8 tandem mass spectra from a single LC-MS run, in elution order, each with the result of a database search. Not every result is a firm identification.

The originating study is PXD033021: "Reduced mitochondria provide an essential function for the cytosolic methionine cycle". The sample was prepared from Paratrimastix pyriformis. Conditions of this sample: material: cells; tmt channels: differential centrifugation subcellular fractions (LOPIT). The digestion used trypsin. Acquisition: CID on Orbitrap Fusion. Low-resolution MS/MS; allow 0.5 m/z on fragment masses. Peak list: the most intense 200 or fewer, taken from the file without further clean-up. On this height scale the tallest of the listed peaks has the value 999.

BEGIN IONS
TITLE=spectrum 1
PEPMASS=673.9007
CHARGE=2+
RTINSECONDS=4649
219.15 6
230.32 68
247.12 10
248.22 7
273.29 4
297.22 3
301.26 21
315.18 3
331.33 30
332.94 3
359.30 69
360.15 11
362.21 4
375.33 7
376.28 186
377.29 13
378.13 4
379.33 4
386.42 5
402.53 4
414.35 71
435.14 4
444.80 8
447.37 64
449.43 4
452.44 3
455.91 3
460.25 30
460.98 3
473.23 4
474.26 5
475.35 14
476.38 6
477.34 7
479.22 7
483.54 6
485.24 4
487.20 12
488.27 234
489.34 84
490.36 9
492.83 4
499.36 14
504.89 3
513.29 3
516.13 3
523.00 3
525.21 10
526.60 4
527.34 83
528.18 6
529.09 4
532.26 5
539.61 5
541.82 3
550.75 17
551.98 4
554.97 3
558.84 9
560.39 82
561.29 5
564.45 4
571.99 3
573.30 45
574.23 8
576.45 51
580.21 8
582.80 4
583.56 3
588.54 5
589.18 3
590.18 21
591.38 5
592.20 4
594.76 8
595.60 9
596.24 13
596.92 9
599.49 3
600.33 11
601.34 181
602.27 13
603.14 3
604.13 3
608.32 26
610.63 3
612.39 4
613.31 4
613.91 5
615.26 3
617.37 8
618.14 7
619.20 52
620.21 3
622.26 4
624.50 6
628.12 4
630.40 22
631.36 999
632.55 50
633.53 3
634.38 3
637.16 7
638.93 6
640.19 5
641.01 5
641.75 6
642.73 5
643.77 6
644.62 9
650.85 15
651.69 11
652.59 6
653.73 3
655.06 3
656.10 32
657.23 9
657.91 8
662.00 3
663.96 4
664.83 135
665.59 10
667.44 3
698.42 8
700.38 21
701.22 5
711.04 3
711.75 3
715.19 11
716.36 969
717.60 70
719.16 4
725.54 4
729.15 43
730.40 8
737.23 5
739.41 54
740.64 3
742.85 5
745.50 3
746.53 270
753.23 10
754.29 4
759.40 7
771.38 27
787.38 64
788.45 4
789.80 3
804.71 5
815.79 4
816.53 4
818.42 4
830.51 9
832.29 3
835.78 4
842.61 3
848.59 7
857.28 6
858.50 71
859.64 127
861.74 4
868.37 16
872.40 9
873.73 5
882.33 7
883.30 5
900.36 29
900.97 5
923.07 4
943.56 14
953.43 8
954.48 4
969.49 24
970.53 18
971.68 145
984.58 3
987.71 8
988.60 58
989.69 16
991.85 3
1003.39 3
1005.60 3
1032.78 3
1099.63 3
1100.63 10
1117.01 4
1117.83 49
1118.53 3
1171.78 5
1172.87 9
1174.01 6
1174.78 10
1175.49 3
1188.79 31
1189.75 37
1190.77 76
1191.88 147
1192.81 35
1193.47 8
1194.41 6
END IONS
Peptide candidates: {"(+229.16)-EEIN(+0.98)AAIK(+229.16)": "99%"}
Modified residues: a TMT 6/10/11-plex tag on the N-terminus, deamidation on N4 and a TMT 6/10/11-plex tag on K8 | Chemical formula: C54[13C]8H105N11[15N]2O19 | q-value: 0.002 | Source protein: Glyceraldehyde-3-phosphate dehydrogenase (GAPDH3, A0SNX1) | Organism: Paratrimastix pyriformis
Ions assigned: 331.33 a1, 376.28 y1, 377.29 y1 isotope, 460.25 a2, 488.27 b2, 489.34 y2, 490.36 y2 isotope, 560.39 y3, 561.29 y3 isotope, 573.30 a3, 601.34 b3, 602.27 b3 isotope, 631.36 y4, 632.55 y4 isotope, 664.83 prec-H2O++, 716.36 b4, 746.53 y5, 787.38 b5, 788.45 b5 isotope, 858.50 b6, 859.64 y6, 971.68 b7, 988.60 y7, 989.69 y7 isotope

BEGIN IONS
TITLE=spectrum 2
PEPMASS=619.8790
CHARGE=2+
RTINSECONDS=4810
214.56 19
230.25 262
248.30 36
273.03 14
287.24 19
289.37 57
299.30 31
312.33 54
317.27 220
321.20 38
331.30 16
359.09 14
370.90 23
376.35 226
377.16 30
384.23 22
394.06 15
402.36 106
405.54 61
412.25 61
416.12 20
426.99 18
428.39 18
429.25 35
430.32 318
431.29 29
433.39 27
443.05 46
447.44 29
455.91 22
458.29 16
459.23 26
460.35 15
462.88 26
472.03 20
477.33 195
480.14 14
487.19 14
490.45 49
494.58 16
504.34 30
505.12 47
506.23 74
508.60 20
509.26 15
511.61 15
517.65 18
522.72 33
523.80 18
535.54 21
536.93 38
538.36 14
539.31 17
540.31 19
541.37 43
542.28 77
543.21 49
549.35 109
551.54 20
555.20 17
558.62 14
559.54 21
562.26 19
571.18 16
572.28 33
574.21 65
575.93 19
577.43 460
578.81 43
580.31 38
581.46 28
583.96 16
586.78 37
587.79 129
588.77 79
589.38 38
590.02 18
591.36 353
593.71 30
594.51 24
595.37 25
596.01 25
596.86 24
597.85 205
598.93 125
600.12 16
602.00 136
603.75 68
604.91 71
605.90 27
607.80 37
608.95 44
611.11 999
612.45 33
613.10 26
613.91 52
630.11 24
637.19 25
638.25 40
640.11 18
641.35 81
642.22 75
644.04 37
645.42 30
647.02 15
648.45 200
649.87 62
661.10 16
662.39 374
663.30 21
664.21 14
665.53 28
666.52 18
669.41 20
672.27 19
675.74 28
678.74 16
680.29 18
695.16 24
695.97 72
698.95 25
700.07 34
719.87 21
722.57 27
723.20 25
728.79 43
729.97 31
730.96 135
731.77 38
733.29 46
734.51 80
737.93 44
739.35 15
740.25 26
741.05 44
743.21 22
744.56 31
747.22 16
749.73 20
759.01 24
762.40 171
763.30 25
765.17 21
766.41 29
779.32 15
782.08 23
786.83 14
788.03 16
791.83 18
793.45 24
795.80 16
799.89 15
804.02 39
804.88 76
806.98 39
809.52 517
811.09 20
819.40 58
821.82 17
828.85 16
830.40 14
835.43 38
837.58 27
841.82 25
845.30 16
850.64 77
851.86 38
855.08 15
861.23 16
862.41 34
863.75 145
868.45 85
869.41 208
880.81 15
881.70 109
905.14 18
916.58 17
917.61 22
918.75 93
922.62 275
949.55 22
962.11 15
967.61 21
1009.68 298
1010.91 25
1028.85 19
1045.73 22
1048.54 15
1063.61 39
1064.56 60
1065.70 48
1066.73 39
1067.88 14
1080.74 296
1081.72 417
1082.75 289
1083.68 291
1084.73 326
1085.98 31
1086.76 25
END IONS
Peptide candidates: {"(+229.16)-SLFANTK(+229.16)": "99%"}
Modified residues: a TMT 6/10/11-plex tag on the N-terminus and a TMT 6/10/11-plex tag on K7 | Chemical formula: C51[13C]8H97N11[15N]2O15 | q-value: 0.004 | Source protein: RNA-binding protein Luc7 2 (PAPYR_2228, A0ABQ8UTZ1) | Organism: Paratrimastix pyriformis
Ions assigned: 317.27 b1, 376.35 y1, 377.16 y1 isotope, 402.36 a2, 430.32 b2, 431.29 b2 isotope, 477.33 y2, 549.35 a3, 577.43 b3, 591.36 y3, 611.11 prec-H2O++, 645.42 y4-NH3, 648.45 b4, 662.39 y4, 663.30 y4 isotope, 762.40 b5, 763.30 b5 isotope, 809.52 y5, 922.62 y6

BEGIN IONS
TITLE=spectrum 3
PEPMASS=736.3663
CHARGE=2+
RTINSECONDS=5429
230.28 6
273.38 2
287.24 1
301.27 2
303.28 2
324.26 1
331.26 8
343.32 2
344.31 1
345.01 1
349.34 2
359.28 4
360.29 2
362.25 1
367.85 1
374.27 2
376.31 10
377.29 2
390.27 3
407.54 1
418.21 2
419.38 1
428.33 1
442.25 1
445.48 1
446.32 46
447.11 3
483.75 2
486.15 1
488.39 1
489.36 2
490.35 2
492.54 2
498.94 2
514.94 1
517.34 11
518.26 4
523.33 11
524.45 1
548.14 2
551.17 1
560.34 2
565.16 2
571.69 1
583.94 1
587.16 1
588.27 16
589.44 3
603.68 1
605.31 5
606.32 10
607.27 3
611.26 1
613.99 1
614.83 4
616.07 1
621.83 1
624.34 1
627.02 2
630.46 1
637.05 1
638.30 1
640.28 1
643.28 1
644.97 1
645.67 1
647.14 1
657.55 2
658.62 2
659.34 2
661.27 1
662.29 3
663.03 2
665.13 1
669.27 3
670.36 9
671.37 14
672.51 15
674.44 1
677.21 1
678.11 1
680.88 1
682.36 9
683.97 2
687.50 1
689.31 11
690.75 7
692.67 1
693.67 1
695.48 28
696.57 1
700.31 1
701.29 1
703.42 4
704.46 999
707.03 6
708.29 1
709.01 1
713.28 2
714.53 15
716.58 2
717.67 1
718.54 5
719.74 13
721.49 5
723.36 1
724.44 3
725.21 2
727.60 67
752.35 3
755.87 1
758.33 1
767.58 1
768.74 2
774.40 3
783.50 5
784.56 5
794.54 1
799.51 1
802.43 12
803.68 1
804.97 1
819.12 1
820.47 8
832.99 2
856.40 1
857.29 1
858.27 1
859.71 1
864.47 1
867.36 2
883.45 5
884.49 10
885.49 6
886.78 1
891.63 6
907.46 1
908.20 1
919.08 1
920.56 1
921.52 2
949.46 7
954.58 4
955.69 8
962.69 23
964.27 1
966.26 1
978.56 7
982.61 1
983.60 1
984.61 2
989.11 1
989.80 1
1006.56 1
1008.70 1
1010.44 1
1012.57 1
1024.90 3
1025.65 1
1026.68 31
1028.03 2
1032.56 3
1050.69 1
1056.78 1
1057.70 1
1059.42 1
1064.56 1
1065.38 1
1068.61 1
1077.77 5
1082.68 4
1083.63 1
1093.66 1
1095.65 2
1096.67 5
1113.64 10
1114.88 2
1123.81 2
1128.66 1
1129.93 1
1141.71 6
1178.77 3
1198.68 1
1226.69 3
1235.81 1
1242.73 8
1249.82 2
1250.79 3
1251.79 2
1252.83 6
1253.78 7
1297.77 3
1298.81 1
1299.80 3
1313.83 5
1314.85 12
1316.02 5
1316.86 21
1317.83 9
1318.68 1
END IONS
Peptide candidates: {"(+229.16)-C(+57.02)QSFMTELAR": "60%", "another sequence or form": "40%"}
Ions assigned: 727.60 prec-H2O++

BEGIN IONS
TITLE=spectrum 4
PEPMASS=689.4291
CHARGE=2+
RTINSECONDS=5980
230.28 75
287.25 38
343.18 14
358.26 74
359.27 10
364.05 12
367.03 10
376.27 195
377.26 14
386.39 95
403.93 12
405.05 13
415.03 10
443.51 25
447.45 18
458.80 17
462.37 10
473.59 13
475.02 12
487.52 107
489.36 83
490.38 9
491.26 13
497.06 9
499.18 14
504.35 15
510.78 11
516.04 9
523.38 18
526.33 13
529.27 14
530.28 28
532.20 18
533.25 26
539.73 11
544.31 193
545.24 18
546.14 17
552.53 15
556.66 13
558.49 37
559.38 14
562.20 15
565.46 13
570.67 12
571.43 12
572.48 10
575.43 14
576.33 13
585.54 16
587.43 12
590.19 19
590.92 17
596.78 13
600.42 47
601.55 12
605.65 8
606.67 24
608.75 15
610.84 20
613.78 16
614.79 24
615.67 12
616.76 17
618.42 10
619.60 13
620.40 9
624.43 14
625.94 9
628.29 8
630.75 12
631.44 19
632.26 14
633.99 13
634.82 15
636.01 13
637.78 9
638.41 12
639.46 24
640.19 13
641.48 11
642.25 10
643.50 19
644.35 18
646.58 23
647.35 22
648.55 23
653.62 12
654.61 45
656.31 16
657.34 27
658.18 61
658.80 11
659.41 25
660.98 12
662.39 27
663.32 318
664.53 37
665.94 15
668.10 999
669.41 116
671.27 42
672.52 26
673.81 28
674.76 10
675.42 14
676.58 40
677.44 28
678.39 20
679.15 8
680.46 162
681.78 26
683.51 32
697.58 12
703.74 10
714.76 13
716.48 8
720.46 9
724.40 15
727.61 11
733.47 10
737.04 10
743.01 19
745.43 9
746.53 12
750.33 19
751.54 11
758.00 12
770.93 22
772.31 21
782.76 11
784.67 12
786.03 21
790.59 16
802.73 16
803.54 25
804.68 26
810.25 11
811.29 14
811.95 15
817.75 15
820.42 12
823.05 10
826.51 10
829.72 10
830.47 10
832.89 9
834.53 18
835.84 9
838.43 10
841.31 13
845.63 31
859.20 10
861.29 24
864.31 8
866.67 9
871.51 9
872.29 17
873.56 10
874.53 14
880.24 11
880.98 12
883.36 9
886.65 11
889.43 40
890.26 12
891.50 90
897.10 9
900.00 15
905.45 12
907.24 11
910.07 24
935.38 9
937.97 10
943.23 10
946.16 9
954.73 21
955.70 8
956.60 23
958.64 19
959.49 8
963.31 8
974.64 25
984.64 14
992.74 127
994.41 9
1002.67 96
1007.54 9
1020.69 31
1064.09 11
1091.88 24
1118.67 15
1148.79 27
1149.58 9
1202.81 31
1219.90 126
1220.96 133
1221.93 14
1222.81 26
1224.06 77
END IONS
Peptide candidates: {"(+229.16)-GVTGFPTIK(+229.16)": "99%"}
Modified residues: a TMT 6/10/11-plex tag on the N-terminus and a TMT 6/10/11-plex tag on K9 | Chemical formula: C59[13C]8H110N12[15N]2O16 | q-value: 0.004 | Source protein: protein disulfide-isomerase (PAPYR_5846, A0ABQ8UI21) | Organism: Paratrimastix pyriformis
Ions assigned: 287.25 b1, 376.27 y1, 377.26 y1 isotope, 386.39 b2, 487.52 b3, 489.36 y2, 490.38 y2 isotope, 544.31 b4, 545.24 b4 isotope, 669.41 y4-H2O, 680.46 prec-H2O++, 889.43 b7, 890.26 b7 isotope, 891.50 y6, 992.74 y7, 1002.67 b8

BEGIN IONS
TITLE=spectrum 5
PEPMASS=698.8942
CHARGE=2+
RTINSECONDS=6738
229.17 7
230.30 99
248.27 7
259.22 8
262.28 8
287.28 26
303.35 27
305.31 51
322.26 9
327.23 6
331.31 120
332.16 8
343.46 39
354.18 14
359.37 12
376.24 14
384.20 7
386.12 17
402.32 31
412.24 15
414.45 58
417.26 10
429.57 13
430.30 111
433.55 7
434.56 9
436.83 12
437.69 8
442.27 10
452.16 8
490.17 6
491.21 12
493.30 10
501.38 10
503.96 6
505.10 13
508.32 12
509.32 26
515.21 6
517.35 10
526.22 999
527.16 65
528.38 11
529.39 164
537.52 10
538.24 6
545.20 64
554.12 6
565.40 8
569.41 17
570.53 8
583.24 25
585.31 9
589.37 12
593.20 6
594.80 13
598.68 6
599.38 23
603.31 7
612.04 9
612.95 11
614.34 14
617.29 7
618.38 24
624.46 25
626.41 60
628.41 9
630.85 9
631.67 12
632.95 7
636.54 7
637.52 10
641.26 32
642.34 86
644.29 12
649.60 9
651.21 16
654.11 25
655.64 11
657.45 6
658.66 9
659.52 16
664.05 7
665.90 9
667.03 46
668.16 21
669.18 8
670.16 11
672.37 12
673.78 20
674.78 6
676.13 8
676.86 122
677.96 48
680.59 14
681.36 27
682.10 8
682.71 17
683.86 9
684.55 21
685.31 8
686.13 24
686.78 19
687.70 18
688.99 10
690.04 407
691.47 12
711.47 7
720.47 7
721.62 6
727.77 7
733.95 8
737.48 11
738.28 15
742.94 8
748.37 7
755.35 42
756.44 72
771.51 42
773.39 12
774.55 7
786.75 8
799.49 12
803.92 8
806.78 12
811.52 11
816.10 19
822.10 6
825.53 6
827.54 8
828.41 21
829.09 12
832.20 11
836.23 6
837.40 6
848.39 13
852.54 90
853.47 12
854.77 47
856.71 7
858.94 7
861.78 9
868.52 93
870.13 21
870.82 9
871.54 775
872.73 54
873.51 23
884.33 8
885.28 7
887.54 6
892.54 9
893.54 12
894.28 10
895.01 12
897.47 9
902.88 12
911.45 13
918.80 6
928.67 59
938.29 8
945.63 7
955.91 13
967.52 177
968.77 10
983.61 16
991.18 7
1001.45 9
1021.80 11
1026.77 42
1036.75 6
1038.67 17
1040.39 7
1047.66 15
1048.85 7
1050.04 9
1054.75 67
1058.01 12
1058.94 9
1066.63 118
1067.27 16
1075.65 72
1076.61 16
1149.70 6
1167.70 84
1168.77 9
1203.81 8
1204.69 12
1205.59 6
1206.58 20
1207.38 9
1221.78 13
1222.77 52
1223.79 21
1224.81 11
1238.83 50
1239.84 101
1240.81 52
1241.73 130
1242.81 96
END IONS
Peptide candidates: {"(+229.16)-TVVLNN(+0.98)GFFR": "99%"}
Modified residues: a TMT 6/10/11-plex tag on the N-terminus and deamidation on N6 | Chemical formula: C62[13C]4H102N15[15N]O17 | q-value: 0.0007 | Source protein: Defective in cullin neddylation protein (PAPYR_403, A0ABQ8UZF0) | Organism: Paratrimastix pyriformis
Ions assigned: 303.35 a1, 331.31 b1, 402.32 a2, 430.30 b2, 509.32 y4-NH3, 526.22 y4, 527.16 y4 isotope, 529.39 b3, 624.46 b4-H2O, 641.26 y5, 642.34 b4, 690.04 prec-H2O++, 755.35 y6, 756.44 b5, 868.52 y7, 871.54 b6, 872.73 b6 isotope, 928.67 b7, 967.52 y8, 1066.63 y9, 1075.65 b8, 1076.61 b8 isotope, 1222.77 b9, 1223.79 b9 isotope

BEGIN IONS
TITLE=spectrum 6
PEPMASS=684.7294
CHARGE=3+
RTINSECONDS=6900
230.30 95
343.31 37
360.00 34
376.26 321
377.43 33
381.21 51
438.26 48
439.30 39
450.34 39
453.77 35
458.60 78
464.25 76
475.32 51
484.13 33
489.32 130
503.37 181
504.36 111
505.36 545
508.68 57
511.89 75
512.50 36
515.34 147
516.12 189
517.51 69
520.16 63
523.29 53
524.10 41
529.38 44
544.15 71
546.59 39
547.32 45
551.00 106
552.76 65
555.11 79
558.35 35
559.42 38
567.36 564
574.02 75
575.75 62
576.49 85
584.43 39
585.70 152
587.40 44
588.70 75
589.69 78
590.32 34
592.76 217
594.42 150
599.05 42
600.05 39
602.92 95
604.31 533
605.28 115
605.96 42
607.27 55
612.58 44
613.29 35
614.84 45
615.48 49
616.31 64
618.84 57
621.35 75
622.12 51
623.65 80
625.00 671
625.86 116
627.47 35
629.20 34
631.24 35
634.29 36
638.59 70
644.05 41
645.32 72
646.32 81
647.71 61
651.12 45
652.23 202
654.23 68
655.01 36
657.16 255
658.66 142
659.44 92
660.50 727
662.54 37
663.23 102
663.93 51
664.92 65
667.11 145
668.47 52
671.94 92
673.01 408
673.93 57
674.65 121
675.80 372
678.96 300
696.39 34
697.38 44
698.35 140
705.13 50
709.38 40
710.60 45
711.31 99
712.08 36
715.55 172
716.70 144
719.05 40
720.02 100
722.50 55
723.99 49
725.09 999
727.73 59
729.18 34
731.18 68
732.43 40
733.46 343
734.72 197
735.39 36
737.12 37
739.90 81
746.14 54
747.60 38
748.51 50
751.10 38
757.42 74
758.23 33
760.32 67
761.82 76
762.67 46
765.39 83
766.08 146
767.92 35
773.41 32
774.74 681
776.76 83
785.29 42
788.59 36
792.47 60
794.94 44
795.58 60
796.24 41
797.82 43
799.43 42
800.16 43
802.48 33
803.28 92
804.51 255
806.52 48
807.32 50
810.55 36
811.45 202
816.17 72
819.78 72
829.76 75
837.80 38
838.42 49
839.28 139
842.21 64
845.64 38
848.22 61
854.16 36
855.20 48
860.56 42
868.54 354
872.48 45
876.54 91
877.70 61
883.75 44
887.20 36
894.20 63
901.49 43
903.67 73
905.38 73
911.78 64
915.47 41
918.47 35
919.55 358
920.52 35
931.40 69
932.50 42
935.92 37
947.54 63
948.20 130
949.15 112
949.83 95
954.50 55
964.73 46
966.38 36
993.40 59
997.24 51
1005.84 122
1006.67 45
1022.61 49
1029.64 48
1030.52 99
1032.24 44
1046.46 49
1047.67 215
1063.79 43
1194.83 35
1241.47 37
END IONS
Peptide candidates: {"(+229.16)-ILELLGHQDAEVQ(+0.98)K(+229.16)": "99%"}
Modified residues: a TMT 6/10/11-plex tag on the N-terminus, deamidation on Q13 and a TMT 6/10/11-plex tag on K14 | Chemical formula: C86[13C]8H156N20[15N]2O28 | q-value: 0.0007 | Source protein: V-type proton ATPase subunit H (PAPYR_4911, A0ABQ8UIR4) | Organism: Paratrimastix pyriformis
Ions assigned: 343.31 b1, 376.26 y1, 377.43 y1 isotope, 503.37 b7++, 505.36 y2, 567.36 b8++, 592.76 y8++, 604.31 y3, 605.28 y3 isotope, 625.00 b9++, 660.50 b10++, 678.96 prec-H2O+++, 698.35 b4, 725.09 b11++, 733.46 y4, 734.72 y11++, 774.74 b12++, 804.51 y5, 811.45 b5, 839.28 b13++, 868.54 b6, 919.55 y6, 920.52 y6 isotope, 1005.84 b7, 1006.67 b7 isotope, 1047.67 y7

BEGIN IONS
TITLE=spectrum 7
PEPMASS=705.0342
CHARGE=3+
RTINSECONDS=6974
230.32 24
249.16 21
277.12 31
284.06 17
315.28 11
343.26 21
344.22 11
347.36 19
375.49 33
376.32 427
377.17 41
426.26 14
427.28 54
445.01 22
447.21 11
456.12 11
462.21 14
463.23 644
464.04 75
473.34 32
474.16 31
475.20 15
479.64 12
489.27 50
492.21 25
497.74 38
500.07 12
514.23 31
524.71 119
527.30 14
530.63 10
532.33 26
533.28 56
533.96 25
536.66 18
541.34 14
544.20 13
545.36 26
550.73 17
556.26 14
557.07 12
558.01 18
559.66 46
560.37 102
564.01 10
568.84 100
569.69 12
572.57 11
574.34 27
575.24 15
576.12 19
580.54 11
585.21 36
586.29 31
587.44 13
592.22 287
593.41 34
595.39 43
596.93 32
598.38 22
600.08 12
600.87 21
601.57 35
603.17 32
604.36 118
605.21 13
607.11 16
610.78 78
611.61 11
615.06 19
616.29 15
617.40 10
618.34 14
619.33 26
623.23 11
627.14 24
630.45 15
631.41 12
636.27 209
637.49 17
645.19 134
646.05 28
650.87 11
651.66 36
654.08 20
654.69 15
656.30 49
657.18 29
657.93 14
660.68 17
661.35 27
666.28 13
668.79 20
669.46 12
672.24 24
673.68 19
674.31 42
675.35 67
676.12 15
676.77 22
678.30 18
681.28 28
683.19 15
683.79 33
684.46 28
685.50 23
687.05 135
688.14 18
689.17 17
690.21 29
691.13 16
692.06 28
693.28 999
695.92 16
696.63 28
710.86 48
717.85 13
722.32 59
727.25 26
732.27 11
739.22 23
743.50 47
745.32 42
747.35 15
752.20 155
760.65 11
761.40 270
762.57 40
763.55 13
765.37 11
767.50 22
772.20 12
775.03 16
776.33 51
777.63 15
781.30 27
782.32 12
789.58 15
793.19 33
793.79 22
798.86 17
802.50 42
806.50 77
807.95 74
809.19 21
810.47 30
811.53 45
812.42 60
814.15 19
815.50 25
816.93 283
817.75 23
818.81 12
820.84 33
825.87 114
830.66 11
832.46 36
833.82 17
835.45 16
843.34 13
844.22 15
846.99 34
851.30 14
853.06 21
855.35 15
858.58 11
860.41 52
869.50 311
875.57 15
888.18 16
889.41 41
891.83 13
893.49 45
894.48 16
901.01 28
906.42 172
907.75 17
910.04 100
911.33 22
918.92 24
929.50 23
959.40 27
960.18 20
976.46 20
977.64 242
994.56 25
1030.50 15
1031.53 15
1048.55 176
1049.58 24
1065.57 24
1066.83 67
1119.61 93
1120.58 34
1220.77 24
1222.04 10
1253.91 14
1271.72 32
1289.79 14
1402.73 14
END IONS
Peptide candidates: {"FENTTEALAAATSLTESK(+229.16)": "99%"}
Modified residues: a TMT 6/10/11-plex tag on K18 | Chemical formula: C88[13C]4H150N21[15N]O34 | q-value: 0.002 | Source protein: Nucleolar protein 58 (PAPYR_4660, A0ABQ8URK7) | Organism: Paratrimastix pyriformis
Ions assigned: 249.16 a2, 277.12 b2, 376.32 y1, 377.17 y1 isotope, 463.23 y2, 464.04 y2 isotope, 492.21 b4, 524.71 b10++, 568.84 y9++, 592.22 y3, 604.36 y10++, 645.19 b13-H2O++, 693.28 y4, 722.32 b6, 752.20 y13-H2O++ or b15-H2O++, 761.40 b15++ or y13++, 806.50 y5, 816.93 b16-H2O++, 825.87 b16++, 869.50 b17++, 893.49 y6, 894.48 y6 isotope, 906.42 b8, 910.04 y16-H2O++, 977.64 b9 or y7-NH3, 994.56 y7, 1048.55 b10, 1049.58 b10 isotope, 1065.57 y8, 1119.61 b11, 1120.58 b11 isotope

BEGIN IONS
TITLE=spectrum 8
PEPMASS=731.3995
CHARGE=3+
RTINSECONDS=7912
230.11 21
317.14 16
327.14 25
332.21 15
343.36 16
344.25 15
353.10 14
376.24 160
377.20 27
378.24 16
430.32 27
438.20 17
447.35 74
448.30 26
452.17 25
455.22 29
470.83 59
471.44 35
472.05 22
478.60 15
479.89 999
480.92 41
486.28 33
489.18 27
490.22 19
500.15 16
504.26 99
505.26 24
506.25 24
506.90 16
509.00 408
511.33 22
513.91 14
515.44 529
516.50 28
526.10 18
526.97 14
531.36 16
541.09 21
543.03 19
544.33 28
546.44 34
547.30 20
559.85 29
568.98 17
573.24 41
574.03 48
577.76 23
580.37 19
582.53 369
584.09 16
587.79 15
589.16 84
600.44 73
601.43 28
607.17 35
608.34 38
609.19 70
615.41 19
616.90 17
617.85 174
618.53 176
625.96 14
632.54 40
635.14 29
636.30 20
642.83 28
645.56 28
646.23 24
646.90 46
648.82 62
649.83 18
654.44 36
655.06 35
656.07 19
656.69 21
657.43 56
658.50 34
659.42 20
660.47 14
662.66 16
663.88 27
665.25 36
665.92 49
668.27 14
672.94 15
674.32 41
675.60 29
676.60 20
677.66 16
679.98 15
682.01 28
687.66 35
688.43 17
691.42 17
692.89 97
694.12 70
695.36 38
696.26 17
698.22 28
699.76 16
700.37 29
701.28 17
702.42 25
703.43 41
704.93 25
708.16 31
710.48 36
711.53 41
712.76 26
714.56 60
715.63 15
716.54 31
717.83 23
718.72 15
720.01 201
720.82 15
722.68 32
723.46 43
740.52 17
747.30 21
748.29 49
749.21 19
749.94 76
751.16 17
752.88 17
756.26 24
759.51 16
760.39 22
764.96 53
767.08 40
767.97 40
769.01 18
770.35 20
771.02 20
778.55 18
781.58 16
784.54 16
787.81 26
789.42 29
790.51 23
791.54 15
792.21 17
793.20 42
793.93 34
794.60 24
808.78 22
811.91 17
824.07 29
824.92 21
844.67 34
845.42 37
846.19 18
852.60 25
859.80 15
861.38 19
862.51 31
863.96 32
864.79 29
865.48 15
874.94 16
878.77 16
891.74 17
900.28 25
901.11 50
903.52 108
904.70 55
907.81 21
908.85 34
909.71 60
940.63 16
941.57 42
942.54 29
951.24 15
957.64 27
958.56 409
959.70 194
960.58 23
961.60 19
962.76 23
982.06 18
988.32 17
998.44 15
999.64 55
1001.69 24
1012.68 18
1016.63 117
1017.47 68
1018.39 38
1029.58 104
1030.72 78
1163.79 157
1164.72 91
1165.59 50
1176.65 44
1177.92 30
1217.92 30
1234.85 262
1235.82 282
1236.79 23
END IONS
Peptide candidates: {"(+229.16)-SLLMN(+0.98)NLFAPNDQQK(+229.16)": "85%", "(+229.16)-SLLMNN(+0.98)LFAPNDQQK(+229.16)": "10%"}
Modified residues: a TMT 6/10/11-plex tag on the N-terminus, deamidation on N5 and a TMT 6/10/11-plex tag on K15 | Chemical formula: C91[13C]8H160N22[15N]2O29S | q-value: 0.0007 | Source protein: Narbonolide/10-deoxymethynolide synthase PikA1 (PAPYR_8948, A0ABQ8U9J5) | Organism: Paratrimastix pyriformis
Ions assigned, taking the likeliest candidate: 376.24 y1, 377.20 y1 isotope, 430.32 b2, 479.89 y6++, 504.26 y2, 505.26 y2 isotope, 509.00 b7++, 515.44 a3 or y7++, 582.53 b8++, 589.16 y8++, 617.85 b9++, 789.42 b5, 903.52 b6, 904.70 b6 isotope, 958.56 y6, 959.70 y6 isotope, 1016.63 b7, 1017.47 b7 isotope, 1029.58 y7, 1030.72 y7 isotope, 1163.79 b8, 1164.72 b8 isotope, 1176.65 y8, 1234.85 b9